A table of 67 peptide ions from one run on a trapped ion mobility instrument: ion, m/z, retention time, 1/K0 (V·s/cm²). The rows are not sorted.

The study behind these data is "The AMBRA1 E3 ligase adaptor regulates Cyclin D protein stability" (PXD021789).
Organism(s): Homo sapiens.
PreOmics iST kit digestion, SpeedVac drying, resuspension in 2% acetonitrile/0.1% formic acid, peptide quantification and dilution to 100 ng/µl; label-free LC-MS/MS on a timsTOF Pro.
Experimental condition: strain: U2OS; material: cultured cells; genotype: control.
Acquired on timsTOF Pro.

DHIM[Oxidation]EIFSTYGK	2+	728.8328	18.7	1.009
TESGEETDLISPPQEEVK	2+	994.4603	17.3	1.151
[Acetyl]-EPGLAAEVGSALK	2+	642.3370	19.5	0.972
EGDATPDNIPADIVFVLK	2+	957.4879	33.0	1.152
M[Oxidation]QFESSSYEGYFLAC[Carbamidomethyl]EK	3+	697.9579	22.5	0.956
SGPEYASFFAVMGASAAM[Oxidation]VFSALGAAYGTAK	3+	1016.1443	47.0	1.216
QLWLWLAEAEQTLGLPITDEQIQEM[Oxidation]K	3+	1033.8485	43.1	1.091
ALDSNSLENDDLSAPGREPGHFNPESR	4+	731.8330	17.3	0.973
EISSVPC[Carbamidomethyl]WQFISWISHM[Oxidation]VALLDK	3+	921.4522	43.9	1.020
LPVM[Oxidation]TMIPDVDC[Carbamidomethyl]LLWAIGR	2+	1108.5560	41.3	1.240
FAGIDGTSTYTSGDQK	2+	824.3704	14.3	1.064
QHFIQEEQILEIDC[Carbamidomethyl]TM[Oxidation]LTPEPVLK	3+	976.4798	28.0	1.049
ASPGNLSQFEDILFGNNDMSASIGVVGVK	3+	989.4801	37.3	1.167
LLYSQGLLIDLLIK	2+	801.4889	39.0	1.086
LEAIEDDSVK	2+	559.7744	10.5	0.868
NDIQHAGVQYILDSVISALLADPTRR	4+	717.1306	45.1	0.941
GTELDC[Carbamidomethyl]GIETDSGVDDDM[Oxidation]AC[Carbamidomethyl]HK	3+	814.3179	13.2	0.989
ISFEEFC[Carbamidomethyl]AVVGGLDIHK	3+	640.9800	31.3	0.926
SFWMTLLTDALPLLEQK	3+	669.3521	46.6	0.943
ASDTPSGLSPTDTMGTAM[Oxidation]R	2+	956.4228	14.4	1.125
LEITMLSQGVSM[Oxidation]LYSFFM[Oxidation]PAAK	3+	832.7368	42.6	1.054
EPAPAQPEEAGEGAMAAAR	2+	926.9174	13.6	1.097
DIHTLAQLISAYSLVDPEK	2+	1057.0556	36.9	1.227
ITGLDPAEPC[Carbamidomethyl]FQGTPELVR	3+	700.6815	24.8	0.899
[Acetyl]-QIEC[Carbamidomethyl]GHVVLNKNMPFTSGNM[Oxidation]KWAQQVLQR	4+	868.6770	25.8	1.078
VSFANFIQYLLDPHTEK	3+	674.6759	40.1	0.918
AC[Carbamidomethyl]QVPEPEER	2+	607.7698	7.5	0.890
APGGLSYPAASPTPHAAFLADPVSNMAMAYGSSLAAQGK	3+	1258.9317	31.6	1.218
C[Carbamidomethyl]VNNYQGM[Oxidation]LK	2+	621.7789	7.9	0.918
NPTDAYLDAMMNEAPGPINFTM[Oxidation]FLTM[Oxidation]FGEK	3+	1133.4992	42.7	1.133
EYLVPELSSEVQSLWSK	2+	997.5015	34.2	1.201
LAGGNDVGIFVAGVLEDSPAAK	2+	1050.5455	32.8	1.228
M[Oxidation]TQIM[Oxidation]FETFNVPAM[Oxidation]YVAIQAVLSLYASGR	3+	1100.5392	44.3	1.121
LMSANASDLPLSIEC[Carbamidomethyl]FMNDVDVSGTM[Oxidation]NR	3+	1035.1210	37.0	1.071
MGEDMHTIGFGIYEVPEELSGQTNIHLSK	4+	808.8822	29.3	1.026
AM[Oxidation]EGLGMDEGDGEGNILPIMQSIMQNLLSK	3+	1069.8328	46.5	1.082
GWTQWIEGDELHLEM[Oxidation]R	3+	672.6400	27.0	0.946
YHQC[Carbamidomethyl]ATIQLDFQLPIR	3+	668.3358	27.7	0.858
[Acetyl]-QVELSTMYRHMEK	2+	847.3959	21.2	1.083
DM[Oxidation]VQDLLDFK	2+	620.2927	24.3	0.923
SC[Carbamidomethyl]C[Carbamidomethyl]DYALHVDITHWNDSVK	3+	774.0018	21.8	0.986
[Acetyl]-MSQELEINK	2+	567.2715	8.8	0.871
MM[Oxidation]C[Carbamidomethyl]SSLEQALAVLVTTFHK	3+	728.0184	40.2	0.992
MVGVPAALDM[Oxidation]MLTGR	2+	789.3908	31.0	1.049
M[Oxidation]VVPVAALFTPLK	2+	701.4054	31.1	0.980
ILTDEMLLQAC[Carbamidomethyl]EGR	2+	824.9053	22.7	1.071
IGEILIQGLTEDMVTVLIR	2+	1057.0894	44.5	1.224
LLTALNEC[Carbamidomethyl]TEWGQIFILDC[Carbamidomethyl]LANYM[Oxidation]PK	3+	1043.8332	41.1	1.209
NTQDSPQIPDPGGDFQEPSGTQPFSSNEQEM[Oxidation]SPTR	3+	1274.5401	35.4	1.127
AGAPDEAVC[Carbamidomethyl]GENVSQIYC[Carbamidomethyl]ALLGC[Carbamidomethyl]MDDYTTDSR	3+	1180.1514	36.2	1.129
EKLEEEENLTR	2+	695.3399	8.5	0.973
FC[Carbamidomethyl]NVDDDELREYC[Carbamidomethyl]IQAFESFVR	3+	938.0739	32.0	1.017
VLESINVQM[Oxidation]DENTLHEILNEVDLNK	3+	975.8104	34.7	1.046
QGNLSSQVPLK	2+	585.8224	12.5	0.932
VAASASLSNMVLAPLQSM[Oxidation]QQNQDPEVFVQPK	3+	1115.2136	30.7	1.114
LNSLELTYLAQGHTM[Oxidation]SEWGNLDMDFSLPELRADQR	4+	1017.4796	46.5	1.005
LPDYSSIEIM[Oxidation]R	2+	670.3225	18.9	0.971
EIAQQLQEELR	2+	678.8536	14.0	0.977
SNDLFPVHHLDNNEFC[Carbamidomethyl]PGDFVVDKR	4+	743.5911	24.0	0.976
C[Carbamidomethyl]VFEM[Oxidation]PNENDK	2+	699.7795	10.2	0.972
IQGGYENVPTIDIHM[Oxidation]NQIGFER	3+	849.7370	22.8	0.989
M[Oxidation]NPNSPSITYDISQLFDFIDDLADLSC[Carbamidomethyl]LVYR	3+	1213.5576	47.2	1.240
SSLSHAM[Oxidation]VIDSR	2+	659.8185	7.8	0.977
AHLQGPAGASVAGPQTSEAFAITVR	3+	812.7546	21.5	0.968
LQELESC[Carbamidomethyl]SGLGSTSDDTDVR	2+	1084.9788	15.7	1.240
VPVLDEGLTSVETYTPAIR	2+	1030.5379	28.2	1.215
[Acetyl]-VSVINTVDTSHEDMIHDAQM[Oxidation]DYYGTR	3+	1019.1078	25.3	1.089